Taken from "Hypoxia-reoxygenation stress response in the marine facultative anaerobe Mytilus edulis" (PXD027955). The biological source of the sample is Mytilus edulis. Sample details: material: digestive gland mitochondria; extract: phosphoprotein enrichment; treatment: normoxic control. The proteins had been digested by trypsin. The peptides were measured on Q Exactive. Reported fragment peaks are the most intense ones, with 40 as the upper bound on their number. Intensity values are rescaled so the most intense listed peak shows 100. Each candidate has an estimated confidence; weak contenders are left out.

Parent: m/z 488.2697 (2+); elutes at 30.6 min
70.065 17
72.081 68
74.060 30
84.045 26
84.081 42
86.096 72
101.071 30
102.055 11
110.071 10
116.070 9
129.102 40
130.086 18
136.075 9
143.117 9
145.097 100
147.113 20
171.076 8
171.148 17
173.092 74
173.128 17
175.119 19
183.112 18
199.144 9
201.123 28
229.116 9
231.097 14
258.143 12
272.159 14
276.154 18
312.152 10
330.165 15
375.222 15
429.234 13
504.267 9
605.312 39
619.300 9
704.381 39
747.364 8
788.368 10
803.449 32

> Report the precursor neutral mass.
It comes to 974.525 Da, via (m/z − 1.00728) × 2.

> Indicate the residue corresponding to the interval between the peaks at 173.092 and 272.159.
The interval measures 99.067 and matches valine (V), residue mass 99.068.

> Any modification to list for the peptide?
No, none.

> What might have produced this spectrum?
TAVVTEVEK
Conf.: very high
Runners-up: none found

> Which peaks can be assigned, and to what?
| m/z | ion |
|---|---|
| 147.113 | y1 |
| 276.154 | y2 |
| 375.222 | y3 |
| 504.267 | y4 |
| 605.312 | y5 |
| 704.381 | y6 |
| 803.449 | y7 |
| 173.092 | b2 |
| 272.159 | b3 |
| 129.102 | y1-H2O |
| 130.086 | y1-NH3 |
| 258.143 | y2-H2O |
| 429.234 | y8-NH3++ |
| 74.060 | a1 |
| 145.097 | a2 |
| 171.148 | int(VV-CO) |
| 173.128 | int(VT-CO) |
| 183.112 | int(VT-H2O) |
| 199.144 | int(VV) |
| 201.123 | int(VT) |
| 229.116 | int(EV) |
| 231.097 | int(TE) |
| 312.152 | int(VTE-H2O) |
| 330.165 | int(VTE) |
| 72.081 | immonium V |
| 84.045 | immonium E-H2O |
| 84.081 | immonium K-NH3 |
| 102.055 | immonium E |

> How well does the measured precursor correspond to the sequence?
Since the calculated m/z is 488.2715, the error works out to -3.7 ppm.

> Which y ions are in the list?
y1, y2, y3, y4, y5, y6 and y7.